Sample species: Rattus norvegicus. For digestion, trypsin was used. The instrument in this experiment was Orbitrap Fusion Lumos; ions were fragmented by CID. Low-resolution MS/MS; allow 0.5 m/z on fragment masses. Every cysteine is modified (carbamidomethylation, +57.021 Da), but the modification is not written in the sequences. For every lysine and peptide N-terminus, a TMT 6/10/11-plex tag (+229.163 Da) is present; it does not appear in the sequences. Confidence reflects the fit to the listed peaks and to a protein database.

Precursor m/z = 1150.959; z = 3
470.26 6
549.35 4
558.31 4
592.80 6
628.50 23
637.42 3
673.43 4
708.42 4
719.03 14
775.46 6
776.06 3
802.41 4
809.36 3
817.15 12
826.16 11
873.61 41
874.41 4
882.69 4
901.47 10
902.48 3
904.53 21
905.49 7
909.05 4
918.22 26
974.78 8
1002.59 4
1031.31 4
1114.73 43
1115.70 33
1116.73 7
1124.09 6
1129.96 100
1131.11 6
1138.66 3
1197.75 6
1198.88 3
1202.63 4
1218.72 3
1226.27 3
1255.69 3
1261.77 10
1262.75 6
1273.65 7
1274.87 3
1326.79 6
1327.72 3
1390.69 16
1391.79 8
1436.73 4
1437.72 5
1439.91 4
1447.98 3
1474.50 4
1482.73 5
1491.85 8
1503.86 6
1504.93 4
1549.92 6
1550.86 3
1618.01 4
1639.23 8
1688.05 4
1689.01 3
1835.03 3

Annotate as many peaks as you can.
{"y4": 470.26, "b4": 558.31, "b5": 673.43, "y6": 708.42, "b12 2+": 719.03, "b6": 802.41, "y22 3+ or b14-H2O 2+": 817.15, "b14 2+": 826.16, "b15-H2O 2+": 873.61, "b15 2+": 882.69, "b7": 901.47, "b7 13C": 902.48, "y8": 904.53, "y8 13C": 905.49, "b16-H2O 2+": 909.05, "b16 2+": 918.22, "b17 2+": 974.78, "b8": 1002.59, "y10": 1114.73, "y10 13C": 1115.70, "b10": 1202.63, "b11-H2O": 1255.69, "y11": 1261.77, "y11 13C": 1262.75, "b11": 1273.65, "y12": 1390.69, "y12 13C": 1391.79, "b12": 1436.73, "b12 13C": 1437.72, "y13": 1503.86, "b13": 1549.92, "b13 13C": 1550.86, "b29 2+": 1639.23, "y15": 1688.05, "y15 13C": 1689.01, "b16": 1835.03}

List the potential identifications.
GGVDDEVTLSAYITIALLEM(ox)PLPVTHPVVR 99%

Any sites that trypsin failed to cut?
Missed sites: 0.

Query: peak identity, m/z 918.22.
m/z 918.22: b16 2+, the first 16 residues (GGVDDEVTLSAYITIA), charge 2+.